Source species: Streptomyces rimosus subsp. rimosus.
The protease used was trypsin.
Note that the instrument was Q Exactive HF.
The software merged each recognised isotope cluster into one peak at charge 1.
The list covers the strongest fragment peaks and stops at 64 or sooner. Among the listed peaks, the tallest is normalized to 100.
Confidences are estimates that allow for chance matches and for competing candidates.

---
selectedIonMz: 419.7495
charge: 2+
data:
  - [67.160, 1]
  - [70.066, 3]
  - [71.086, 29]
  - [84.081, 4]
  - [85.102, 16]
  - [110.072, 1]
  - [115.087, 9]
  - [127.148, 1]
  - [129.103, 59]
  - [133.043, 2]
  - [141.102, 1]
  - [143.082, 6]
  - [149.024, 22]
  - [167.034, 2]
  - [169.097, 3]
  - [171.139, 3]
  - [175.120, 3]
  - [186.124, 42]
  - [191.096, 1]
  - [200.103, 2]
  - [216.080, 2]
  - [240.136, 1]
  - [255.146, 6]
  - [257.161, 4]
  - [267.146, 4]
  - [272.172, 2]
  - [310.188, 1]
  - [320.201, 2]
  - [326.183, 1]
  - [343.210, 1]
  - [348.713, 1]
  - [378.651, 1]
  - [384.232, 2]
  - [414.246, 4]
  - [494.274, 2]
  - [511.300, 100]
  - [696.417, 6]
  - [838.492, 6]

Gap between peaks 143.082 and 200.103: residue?
The interval measures 57.021 and matches glycine (G), residue mass 57.021.

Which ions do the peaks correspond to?
175.120 = y1 +R; 272.172 = y2 +P; 343.210 = y3 +A; 414.246 = y4 +A; 511.300 = y5 +P; 320.201 = y6++ +K; 696.417 = y7 +G; 348.713 = y7++; 384.232 = y8++ +A; 143.082 = b2 +AA; 200.103 = b3 +G; 255.146 = y2-NH3; 326.183 = y3-NH3; 494.274 = y5-NH3; 310.188 = b4-H2O; 240.136 = b6-NH3++; 115.087 = a2; 838.492 = precursor; 141.102 = internal PA-CO; 169.097 = internal PA; 186.124 = internal GK; 257.161 = internal AGK; 70.066 = imm P; 84.081 = imm K-NH3

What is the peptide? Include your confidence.
AAGKPAAPR, very strong

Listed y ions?
y1, y2, y3, y4, y5, y6, y7 and y8.